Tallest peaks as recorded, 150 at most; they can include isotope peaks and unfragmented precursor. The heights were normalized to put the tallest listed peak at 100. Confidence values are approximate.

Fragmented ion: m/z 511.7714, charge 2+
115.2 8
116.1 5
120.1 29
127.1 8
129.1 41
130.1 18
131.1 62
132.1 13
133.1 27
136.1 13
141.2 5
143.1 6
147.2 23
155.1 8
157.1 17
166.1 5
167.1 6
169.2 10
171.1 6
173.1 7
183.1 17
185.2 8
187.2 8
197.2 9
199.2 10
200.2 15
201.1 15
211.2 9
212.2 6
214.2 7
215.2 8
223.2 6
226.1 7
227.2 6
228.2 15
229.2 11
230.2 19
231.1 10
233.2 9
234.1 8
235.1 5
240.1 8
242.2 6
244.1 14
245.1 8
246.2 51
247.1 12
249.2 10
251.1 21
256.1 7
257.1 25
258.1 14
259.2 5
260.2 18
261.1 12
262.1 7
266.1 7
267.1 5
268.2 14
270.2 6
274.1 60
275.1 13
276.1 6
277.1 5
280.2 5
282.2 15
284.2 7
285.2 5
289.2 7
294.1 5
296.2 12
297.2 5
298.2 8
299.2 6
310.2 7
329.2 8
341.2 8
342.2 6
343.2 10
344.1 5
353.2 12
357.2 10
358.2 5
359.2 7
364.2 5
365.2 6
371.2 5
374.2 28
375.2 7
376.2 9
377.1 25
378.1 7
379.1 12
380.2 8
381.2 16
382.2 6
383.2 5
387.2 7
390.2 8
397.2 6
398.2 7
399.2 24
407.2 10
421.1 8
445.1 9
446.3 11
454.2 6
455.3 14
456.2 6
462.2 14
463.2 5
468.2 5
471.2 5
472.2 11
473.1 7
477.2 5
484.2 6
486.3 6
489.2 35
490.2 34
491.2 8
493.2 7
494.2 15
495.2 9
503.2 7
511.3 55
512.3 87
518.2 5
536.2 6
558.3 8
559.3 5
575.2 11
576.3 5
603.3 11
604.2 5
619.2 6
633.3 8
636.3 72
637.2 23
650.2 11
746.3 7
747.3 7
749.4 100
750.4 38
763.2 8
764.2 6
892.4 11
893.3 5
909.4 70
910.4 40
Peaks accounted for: 120.1 is F immonium; 129.1 is y1-H2O; 147.2 is y1; 246.2 is a2; 256.1 is b2-H2O; 260.2 is y2; 274.1 is b2; 359.2 is a3; 374.2 is y3; 387.2 is b3; 455.3 is y7^2; 472.2 is y4-NH3; 489.2 is y4; 636.3 is y5; 637.2 is y5 iso1; 746.3 is b6-NH3; 749.4 is y6; 750.4 is y6 iso1; 892.4 is y7-NH3; 893.3 is y7-NH3 iso1; 909.4 is y7; 910.4 is y7 iso1
Putative peptide: IC(cam)LFDNIK
Confidence in the match: almost certain
Formula: C46H75N11O13S | Monoisotopic mass: 1021.5267 Da | Mass error: +1.6 ppm | Matched intensity: 34% | Measured neutral mass: 1021.528 Da | Order not shown by the fragments: none

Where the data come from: Source species: Plasmodium berghei anka. The sample: strain: ANKA. Fragment tolerance: 0.5 m/z.